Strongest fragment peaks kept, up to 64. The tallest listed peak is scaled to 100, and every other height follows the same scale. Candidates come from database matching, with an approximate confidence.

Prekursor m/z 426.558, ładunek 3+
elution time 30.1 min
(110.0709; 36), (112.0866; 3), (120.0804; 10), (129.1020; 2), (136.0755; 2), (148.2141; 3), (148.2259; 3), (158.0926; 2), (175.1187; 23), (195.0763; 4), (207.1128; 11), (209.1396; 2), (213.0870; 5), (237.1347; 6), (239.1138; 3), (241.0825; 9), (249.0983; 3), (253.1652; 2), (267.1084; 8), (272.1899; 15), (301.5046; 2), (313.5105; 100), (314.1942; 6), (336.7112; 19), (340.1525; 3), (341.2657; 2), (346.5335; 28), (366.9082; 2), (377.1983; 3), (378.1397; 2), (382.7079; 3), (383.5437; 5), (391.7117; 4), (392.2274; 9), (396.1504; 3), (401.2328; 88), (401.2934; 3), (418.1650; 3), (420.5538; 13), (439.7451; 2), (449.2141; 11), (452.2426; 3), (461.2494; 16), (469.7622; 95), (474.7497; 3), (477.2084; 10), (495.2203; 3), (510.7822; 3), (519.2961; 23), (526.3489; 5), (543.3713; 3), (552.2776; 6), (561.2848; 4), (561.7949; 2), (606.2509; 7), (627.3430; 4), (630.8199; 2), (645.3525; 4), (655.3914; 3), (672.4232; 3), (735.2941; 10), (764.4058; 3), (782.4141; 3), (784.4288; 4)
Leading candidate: [Gln->pyro-Glu]-QEVHEEVLRR
Confidence: confident, 99%
PTMs: cyclisation to pyroglutamate on the N-terminus; Formula: C54H88N18O18; Calculated monoisotopic mass: 1276.6524 Da; Bond coverage: 6 of 9; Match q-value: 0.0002; Residues the ladder does not order: Q1-E2, V7-R9
What each peak is:
y7³⁺: 313.5105
y7²⁺: 469.7622
y6²⁺: 401.2328
immonium H: 110.0709
y8³⁺: 346.5335
y8²⁺: 519.2961
y1: 175.1187
y5²⁺: 336.7112
y7-NH3²⁺: 461.2494
y4²⁺: 272.1899
prec-H2O³⁺: 420.5538
a4: 449.2141
b4: 477.2084
b6: 735.2941
b2: 241.0825
y6-H2O²⁺: 392.2274
internal HE: 267.1084
b5: 606.2509
internal VH: 237.1347
b9²⁺: 552.2776
y2-NH3: 314.1942
y4-NH3: 526.3489
a2: 213.0870
y6-NH3: 784.4288
internal EVHE: 495.2203
y5-NH3: 655.3914
immonium R-NH3: 112.0866
y4: 543.3713
internal HE-CO: 239.1138
b3: 340.1525
internal HE-H2O: 249.0983
internal HEE: 396.1504
y8-NH3²⁺: 510.7822
internal VH-CO: 209.1396
internal HEE-H2O: 378.1397
y1-NH3: 158.0926

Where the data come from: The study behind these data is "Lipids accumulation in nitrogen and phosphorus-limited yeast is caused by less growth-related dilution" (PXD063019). Species in the dataset: Yarrowia lipolytica and Rhodotorula toruloides. The study tests whether lipid accumulation in nitrogen- or phosphorus-limited oleaginous yeasts comes from higher lipid biosynthetic flux or from less dilution by growth, using 13C-glucose tracing and quantitative proteomics in Rhodotorula toruloides and Yarrowia lipolytica. These runs are label-free, absolute-quantification proteomics of R. toruloides lysate spiked with the UPS2 standard and fractionated by reverse-phase HPLC. Protease used: trypsin. The method of fragmentation was HCD.